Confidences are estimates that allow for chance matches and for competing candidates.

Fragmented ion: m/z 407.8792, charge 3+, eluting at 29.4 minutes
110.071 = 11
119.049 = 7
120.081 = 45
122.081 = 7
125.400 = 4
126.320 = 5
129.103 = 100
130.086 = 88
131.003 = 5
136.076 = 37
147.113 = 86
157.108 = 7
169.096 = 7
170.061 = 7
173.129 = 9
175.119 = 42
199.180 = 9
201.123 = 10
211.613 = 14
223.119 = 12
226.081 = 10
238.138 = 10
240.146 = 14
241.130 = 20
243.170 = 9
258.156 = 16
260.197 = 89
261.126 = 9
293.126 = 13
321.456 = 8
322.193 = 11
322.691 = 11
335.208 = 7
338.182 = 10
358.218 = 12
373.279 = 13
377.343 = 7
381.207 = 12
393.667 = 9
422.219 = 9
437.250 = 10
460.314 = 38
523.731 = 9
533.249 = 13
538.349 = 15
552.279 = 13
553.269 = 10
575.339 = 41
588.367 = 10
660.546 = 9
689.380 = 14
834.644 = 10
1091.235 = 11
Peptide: TRM[+15.9949]QNDSILK, secure, 99%
PTMs: oxidation on M3 | Elemental formula: C49H88N16O18S | Monoisotopic mass: 1220.6183 Da | Mass error: -2.1 ppm | Intensity explained: 57% | Taxon: Homo sapiens
Ion assignments:
| m/z | ion |
|---|---|
| 147.113 | y1 |
| 260.197 | y2 |
| 373.279 | y3 |
| 460.314 | y4 |
| 575.339 | y5 |
| 689.380 | y6 |
| 258.156 | b2 |
| 533.249 | b4 |
| 129.103 | y1-H2O |
| 130.086 | y1-NH3 |
| 243.170 | y2-NH3 |
| 552.279 | y9-NH3++ |
| 240.146 | b2-H2O |
| 241.130 | b2-NH3 |
| 173.129 | SI-CO internal |
| 201.123 | SI internal |

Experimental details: The sample under study is from Homo sapiens. The digestion used trypsin. The experiment used HCD for fragmentation.